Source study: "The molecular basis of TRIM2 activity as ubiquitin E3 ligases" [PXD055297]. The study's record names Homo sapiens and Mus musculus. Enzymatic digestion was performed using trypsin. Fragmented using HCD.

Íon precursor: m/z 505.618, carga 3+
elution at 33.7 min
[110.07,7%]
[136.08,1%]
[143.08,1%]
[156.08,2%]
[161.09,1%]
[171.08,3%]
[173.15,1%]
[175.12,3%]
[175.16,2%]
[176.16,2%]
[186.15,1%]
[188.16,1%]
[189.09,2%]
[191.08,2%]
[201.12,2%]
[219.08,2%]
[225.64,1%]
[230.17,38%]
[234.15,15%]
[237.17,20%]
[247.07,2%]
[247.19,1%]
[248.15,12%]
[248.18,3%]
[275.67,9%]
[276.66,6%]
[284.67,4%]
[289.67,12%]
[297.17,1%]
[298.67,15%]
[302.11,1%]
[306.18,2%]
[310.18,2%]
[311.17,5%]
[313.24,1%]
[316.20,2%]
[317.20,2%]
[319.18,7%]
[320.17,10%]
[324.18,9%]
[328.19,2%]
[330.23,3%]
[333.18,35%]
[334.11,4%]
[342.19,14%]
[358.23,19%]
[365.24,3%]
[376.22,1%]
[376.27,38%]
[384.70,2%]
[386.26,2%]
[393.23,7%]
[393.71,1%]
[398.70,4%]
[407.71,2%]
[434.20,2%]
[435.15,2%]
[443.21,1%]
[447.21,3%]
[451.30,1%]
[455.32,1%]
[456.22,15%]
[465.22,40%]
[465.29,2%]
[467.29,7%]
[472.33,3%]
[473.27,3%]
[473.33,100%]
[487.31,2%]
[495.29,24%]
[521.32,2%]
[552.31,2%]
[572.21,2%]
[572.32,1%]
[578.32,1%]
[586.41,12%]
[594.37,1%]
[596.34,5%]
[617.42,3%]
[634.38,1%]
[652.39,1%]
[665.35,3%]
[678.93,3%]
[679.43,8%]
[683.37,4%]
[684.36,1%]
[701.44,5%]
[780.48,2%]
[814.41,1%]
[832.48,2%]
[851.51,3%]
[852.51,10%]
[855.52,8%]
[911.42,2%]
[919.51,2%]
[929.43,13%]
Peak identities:
y1 376.27
y2 473.33
y2²⁺ 237.17
y3 586.41
y4 701.44
y5 832.48
y6 919.51
b1 358.23
b2 495.29
b2²⁺ 248.15
b3 596.34
b3²⁺ 298.67
b4 683.37
b4²⁺ 342.19
b5 814.41
b5²⁺ 407.71
b6 929.43
b6²⁺ 465.22
y2-H2O 455.32
b3-H2O 578.32
b3-H2O²⁺ 289.67
b4-H2O 665.35
b4-H2O²⁺ 333.18
b5-H2O²⁺ 398.70
b6-H2O 911.42
b6-H2O²⁺ 456.22
a1 330.23
a2 467.29
int. TS-CO 161.09
int. TS-H2O 171.08
int. TS 189.09
int. SM-CO 191.08
int. SM 219.08
int. MD 247.07
int. SMD 334.11
int. TSMD 435.15
imm. H 110.07
whole tag 230.17
What it could be:
- (tmt)-QHTSMDLPK(tmt) (confident)
Modified residues: a TMT 6/10/11-plex tag on the N-terminus and a TMT 6/10/11-plex tag on K9
Theoretical neutral mass: 1513.8328 Da
Explained intensity: 72%
Backbone bonds with an ion: 8 of 8
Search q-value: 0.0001
Observed mass: 1513.832 Da